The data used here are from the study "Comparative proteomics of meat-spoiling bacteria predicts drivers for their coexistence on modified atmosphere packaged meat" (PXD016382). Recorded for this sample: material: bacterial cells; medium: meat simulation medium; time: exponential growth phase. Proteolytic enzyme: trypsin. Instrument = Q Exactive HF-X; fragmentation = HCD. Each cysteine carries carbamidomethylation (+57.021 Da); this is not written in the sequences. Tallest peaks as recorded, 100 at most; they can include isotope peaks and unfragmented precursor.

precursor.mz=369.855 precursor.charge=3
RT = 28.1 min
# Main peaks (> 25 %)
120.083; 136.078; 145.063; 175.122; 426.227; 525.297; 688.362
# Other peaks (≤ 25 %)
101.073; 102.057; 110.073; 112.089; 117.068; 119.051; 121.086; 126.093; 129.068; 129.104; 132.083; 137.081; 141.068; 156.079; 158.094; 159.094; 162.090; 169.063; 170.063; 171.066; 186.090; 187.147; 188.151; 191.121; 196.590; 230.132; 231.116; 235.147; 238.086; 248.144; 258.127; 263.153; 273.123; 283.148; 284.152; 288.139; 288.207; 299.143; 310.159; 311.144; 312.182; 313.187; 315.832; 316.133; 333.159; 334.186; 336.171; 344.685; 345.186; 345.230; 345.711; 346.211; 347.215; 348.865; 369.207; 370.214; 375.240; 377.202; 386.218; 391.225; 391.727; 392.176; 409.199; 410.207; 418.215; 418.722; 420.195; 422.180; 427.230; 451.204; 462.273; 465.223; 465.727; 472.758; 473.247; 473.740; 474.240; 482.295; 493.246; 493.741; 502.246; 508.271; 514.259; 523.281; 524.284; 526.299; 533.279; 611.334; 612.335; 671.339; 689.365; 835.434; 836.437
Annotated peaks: 101.073 Q immonium, 110.073 H immonium, 112.089 R-NH3 immonium, 117.068 a2, 120.083 F immonium, 121.086 F immonium isotope, 136.078 Y immonium, 137.081 Y immonium isotope, 145.063 b2, 158.094 y1-NH3, 175.122 y1, 186.090 int GQ, 263.153 y4^2, 273.123 b3, 283.148 int FY-CO, 284.152 int FY-CO isotope, 311.144 int FY, 312.182 y2, 313.187 y2 isotope, 333.159 int GQF, 336.171 y5-NH3^2, 344.685 y5^2, 345.186 y5^2 isotope, 409.199 y3-NH3, 420.195 b4, 426.227 y3, 427.230 y3 isotope, 473.740 y7-NH3^2, 474.240 y7-NH3^2 isotope, 502.246 y8-NH3^2, 508.271 y4-NH3, 525.297 y4, 526.299 y4 isotope, 671.339 y5-NH3, 688.362 y5, 689.365 y5 isotope, 835.434 y6, 836.437 y6 isotope
Peptide call: SGQFYVNHR
Estimated confidence: secure, 99%
Could also be: nothing close
Modifications: none | Monoisotopic mass: 1106.5257 Da | Backbone bonds with an ion: 7 of 8 | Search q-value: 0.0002 | Protein: Small ribosomal subunit protein uS2 (rpsB, A0A1D2K665) | Position in protein: 87-95 | Order taken from the database: S1-G2